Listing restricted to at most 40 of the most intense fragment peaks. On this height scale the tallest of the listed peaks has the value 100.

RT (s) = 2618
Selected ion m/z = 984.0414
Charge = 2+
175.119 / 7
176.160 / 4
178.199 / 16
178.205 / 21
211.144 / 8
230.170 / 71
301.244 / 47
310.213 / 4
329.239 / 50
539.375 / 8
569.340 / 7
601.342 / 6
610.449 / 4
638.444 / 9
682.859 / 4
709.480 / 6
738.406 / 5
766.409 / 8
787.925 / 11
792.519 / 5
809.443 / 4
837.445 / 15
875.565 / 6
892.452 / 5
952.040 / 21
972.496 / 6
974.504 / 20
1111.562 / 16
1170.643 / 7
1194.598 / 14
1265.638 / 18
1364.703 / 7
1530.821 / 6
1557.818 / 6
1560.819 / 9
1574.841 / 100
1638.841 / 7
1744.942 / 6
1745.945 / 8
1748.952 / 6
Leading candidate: [TMT6plex]-VPLVAM[Oxidation]HHAYVVTER
ID confidence: high, 99%
Formula: C86[13C]4H144N23[15N]O23S
Monoisotopic mass: 1966.0661 Da
Share of listed intensity explained: 75%
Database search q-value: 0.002
Source protein: Sarcosine dehydrogenase, mitochondrial (Sardh, Q99LB7)
Protein's organism: Mus musculus
Peaks accounted for:
- y1+, 175.12
- cleaved tag, 230.17
- a1+, 301.24
- int. PLV, 310.21
- b1+, 329.24
- b3+, 539.38
- b9++, 601.34
- a4+, 610.45
- b4+, 638.44
- b5+, 709.48
- y6+, 766.41
- b6-CH4SO+, 792.52
- y7+, 837.45
- precursor-CH4SO++, 952.04
- y8+, 974.50
- y9+, 1111.56
- y10-CH4SO+, 1194.60
- y11-CH4SO+, 1265.64
- y12-CH4SO+, 1364.70
- y14-CH4SO+, 1574.84
- y14+, 1638.84

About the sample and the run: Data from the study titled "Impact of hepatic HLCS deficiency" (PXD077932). Sampled organism(s): Mus musculus. The sample: run type: fraction series; material: liver; genotype: Hlcs floxed; time: 24 h fasted; tmt mix: eGFP-injected control and iCre-injected Hlcs liver knockout; fraction: 8. Protease: trypsin. Precursors were fragmented using HCD; instrument: Orbitrap Fusion Lumos.